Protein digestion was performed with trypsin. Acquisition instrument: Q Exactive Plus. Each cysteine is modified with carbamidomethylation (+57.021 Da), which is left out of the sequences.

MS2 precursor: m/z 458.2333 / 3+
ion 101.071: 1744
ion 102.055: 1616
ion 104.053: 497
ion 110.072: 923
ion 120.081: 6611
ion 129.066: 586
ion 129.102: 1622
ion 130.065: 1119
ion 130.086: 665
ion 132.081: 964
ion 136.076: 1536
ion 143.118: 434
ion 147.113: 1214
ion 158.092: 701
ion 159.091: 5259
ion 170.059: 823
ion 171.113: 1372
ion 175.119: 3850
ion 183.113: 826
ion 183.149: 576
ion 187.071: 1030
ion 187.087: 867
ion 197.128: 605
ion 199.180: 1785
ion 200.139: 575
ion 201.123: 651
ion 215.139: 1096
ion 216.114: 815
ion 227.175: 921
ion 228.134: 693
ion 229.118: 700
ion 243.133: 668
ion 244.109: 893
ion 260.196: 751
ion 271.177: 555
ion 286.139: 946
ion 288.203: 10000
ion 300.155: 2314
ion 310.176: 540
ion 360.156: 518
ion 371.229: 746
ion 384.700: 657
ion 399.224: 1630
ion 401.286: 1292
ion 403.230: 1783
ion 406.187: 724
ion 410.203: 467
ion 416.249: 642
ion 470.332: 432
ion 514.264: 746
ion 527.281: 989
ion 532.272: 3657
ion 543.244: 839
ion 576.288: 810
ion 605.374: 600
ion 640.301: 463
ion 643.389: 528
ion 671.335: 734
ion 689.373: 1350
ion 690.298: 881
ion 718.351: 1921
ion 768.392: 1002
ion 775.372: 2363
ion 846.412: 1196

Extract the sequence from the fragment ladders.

Precursor m/z 458.2333, charge 3+, neutral mass 1371.678 Da.

y series, read from the C-terminus, beginning at water plus a proton (19.018):
y1 175.119: +156.101 = R
y2 288.203: +113.084 = L/I
y3 403.230: +115.027 = D
y4 532.272: +129.042 = E
y5 718.351: +186.079 = W
y6 775.372: +57.021 = G
y7 846.412: +71.040 = A
From the last y ion to the intact peptide (MH+): 526.27 = a gap, not read here

b ladder as read from the N-terminus, with a proton (1.007) as the base:
b2 171.113: +170.106 = perhaps A + V, or G + L/I (order unknown)
b3 300.155: +129.042 = E
b4 399.224: +99.069 = V
b5 527.281: +128.057 = Q

Putting the steps together: [170.106]EVQAGWEDLR. This is not a full sequence. Each L may be isoleucine.

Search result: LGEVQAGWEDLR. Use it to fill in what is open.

LG accounts for the 170.106 gap (calc. 170.106).
Calculated mass 1371.678 Da; observed 1371.678 Da.

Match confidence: almost certain
What each peak is:
175.119 → y1
288.203 → y2
403.230 → y3
532.272 → y4
718.351 → y5
775.372 → y6
846.412 → y7
171.113 → b2
300.155 → b3
399.224 → b4
527.281 → b5
158.092 → y1-NH3
271.177 → y2-NH3
514.264 → y4-H2O
143.118 → a2
371.229 → a4
129.066 → AG internal
187.071 → GE internal
200.139 → VQ-CO internal
201.123 → EV-CO internal
216.114 → GW-CO internal
228.134 → VQ internal
229.118 → EV internal
244.109 → GW internal
286.139 → GEV internal
101.071 → imm Q
102.055 → imm E
159.091 → imm W